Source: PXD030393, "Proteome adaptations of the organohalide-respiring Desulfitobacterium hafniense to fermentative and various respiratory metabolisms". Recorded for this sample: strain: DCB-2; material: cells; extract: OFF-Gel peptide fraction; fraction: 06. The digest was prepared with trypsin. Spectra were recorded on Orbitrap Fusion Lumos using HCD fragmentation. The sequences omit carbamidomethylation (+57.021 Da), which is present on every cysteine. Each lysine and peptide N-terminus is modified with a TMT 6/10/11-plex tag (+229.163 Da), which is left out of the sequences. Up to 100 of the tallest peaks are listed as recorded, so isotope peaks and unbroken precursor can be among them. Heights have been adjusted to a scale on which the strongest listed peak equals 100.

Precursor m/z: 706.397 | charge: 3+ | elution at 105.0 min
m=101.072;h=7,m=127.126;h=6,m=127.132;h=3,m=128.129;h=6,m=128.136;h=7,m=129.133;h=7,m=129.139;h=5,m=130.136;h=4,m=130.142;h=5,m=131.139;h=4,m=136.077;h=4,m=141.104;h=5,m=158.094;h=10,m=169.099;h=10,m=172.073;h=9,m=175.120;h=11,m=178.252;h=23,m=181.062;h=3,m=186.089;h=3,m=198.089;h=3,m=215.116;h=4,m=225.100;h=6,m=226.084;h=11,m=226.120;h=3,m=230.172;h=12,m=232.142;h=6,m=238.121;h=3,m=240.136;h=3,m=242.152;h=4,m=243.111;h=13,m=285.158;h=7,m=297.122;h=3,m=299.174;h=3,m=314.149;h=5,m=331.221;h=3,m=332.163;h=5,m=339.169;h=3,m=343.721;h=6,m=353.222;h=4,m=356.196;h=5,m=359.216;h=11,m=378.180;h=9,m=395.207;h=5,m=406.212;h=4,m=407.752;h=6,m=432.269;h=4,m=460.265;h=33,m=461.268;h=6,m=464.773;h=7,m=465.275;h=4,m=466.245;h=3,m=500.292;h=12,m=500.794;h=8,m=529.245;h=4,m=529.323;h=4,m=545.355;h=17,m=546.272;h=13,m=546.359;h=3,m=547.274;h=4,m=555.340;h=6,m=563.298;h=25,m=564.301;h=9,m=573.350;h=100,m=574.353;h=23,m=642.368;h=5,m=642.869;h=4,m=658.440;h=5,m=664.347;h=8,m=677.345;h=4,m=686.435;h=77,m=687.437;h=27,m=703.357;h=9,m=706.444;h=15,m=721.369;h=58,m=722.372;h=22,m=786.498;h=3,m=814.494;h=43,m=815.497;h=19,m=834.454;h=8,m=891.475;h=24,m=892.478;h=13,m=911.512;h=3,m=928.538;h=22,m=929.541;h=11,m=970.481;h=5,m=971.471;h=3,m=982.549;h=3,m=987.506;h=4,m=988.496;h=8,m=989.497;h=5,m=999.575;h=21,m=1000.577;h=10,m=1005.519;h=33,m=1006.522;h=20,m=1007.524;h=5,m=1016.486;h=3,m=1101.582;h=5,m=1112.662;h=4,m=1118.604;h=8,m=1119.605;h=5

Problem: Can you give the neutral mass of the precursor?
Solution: Applying (m/z − 1.00728) × 3 yields 2116.169 Da.

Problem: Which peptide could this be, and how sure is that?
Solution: ETIIQNALNGIGTPAYGR
Estimated confidence: near certain

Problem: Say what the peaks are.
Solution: 101.072 = immonium Q, 127.126 = reporter, 127.132 = reporter, 128.129 = reporter, 128.136 = reporter, 129.133 = reporter, 129.139 = reporter, 130.136 = reporter, 130.142 = reporter, 131.139 = reporter, 136.077 = immonium Y, 141.104 = int(PA-CO), 158.094 = y1-NH3, 169.099 = int(PA), 172.073 = int(NG), 175.120 = y1, 186.089 = int(NA), 215.116 = y2-NH3, 230.172 = whole tag, 232.142 = y2, 242.152 = int(IQ), 243.111 = int(QN), 285.158 = int(LNG), 299.174 = int(NAL), 314.149 = int(QNA), 331.221 = a1, 332.163 = int(PAY), 356.196 = int(IQN), 359.216 = b1, 378.180 = y3-NH3, 395.207 = y3, 432.269 = a2, 460.265 = b2, 461.268 = b2 isotope, 466.245 = y4, 545.355 = a3, 546.272 = y5-NH3, 546.359 = a3 isotope, 547.274 = y5-NH3 isotope, 555.340 = b3-H2O, 563.298 = y5, 564.301 = y5 isotope, 573.350 = b3, 574.353 = b3 isotope, 658.440 = a4, 664.347 = y6, 686.435 = b4, 687.437 = b4 isotope, 703.357 = y7-H2O, 721.369 = y7, 722.372 = y7 isotope, 786.498 = a5, 814.494 = b5, 815.497 = b5 isotope, 834.454 = y8, 891.475 = y9, 892.478 = y9 isotope, 911.512 = b6-NH3, 928.538 = b6, 929.541 = b6 isotope, 982.549 = b7-NH3, 987.506 = y10-H2O, 988.496 = y10-NH3, 989.497 = y10-NH3 isotope, 999.575 = b7, 1000.577 = b7 isotope, 1005.519 = y10, 1006.522 = y10 isotope, 1007.524 = y10 2nd isotope, 1101.582 = y11-NH3, 1112.662 = b8, 1118.604 = y11, 1119.605 = y11 isotope